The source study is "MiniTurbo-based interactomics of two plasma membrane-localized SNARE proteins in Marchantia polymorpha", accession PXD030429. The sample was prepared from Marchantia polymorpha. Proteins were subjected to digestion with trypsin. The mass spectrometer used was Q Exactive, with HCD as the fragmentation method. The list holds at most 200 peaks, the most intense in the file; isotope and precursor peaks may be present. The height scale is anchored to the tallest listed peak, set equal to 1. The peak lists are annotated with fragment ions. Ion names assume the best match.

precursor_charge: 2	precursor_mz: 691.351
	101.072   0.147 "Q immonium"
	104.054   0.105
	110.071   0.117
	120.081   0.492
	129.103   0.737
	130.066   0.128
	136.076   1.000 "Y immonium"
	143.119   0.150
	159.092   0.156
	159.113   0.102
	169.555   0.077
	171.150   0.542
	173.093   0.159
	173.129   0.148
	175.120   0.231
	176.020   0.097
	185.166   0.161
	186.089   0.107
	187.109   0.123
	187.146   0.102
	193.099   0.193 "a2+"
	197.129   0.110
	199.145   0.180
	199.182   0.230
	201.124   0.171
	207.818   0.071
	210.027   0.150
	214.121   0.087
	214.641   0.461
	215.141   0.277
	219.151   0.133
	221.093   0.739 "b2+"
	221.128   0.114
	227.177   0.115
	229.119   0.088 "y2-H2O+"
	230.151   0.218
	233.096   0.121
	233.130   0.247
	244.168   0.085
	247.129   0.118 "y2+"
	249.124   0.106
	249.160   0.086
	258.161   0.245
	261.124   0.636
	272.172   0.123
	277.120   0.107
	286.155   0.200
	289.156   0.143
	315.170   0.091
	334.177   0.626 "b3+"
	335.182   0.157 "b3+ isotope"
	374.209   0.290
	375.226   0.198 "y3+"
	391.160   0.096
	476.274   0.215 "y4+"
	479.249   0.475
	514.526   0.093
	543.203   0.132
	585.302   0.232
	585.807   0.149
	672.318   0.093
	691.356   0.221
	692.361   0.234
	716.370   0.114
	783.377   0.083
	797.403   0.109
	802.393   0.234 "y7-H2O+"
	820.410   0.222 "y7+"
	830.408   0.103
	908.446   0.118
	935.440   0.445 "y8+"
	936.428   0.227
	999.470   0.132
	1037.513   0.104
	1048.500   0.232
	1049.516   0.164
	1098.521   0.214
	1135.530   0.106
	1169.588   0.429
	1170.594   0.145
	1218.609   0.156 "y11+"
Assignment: YGLLDESQTKLD 90%
Modifications: none; Calculated mass: 1380.6773 Da; Bonds covered: 8 of 11; Protein's organism: Marchantia polymorpha